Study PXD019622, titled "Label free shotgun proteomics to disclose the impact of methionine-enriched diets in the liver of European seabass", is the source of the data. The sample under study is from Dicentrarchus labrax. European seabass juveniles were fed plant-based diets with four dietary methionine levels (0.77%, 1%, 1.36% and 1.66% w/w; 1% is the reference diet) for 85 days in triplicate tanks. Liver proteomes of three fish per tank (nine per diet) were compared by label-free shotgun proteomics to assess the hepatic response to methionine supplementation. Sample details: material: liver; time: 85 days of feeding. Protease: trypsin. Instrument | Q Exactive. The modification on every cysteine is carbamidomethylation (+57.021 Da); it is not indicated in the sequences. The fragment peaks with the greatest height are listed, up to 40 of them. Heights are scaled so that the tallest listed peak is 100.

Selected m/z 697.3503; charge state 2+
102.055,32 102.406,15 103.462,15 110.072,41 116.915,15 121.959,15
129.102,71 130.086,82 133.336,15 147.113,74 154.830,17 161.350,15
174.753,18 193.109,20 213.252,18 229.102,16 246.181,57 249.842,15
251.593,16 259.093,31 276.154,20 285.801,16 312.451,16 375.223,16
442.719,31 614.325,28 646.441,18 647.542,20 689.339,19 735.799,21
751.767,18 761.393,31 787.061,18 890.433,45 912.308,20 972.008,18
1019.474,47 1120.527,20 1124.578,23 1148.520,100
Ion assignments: 147.11 [y1], 246.18 [y2], 375.22 [y3], 614.33 [b5], 761.39 [b6], 890.43 [b7], 1019.47 [b8], 1148.52 [b9], 129.10 [y1-18], 130.09 [y1-17], 1120.53 [a9], 259.09 [EE internal], 102.06 [imm(E)]
Candidates, best first: {"RLESQFEEEVK": "99%"}
Formula: C60H96N16O22; Precursor mass error: -1.8 ppm; Matched intensity: 56%; Bonds covered: 6 of 10; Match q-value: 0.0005; Protein: Plectin b (plecb, A0A8C4DZ82); Protein positions: 3650-3660; Taxon: Dicentrarchus labrax; Neutral mass: 1392.686 Da; Residues whose order the peaks leave open: R1-Q5